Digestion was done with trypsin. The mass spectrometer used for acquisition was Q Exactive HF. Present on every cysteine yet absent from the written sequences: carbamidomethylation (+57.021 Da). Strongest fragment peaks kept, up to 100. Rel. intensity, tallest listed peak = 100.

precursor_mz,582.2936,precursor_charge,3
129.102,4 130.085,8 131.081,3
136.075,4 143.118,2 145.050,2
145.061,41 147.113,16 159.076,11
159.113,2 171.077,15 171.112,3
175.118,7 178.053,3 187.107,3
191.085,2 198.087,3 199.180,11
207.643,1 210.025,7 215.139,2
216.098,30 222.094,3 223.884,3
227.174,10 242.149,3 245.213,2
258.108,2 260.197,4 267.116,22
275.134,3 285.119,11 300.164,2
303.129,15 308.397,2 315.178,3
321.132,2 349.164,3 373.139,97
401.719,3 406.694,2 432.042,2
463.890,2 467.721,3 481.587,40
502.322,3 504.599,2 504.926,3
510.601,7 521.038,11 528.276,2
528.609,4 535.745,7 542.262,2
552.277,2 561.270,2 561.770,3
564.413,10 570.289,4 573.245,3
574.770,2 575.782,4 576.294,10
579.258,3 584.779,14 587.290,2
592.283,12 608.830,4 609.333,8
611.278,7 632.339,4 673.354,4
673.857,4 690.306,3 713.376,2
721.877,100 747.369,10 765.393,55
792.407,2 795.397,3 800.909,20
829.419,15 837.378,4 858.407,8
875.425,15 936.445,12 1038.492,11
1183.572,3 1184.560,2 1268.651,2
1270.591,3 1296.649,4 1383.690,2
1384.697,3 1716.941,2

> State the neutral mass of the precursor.
The m/z less the proton mass (1.00728), all multiplied by 3, is 1743.859 Da.

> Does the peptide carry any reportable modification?
Nope.

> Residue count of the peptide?
Residue count: 16.

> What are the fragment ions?
147.113 y1 +K
260.197 y2 +I
502.322 y4 +EL
608.830 y10++
673.354 y11++ +E
721.877 y12++ +P
765.393 y13++ +S
510.601 y13+++
800.909 y14++ +A
829.419 y15++ +G
145.061 b2 +SG
216.098 b3 +A
303.129 b4 +S
129.102 y1-H2O
130.085 y1-NH3
198.087 b3-H2O
285.119 b4-H2O
275.134 a4
576.294 prec-H2O+++
131.081 internal-AS-CO
159.076 internal-AS
199.180 internal-LI-CO
227.174 internal-LI
528.276 internal-RLEE
673.857 y11++ isotope

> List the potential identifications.
SGASPENSDRLEELIK - secure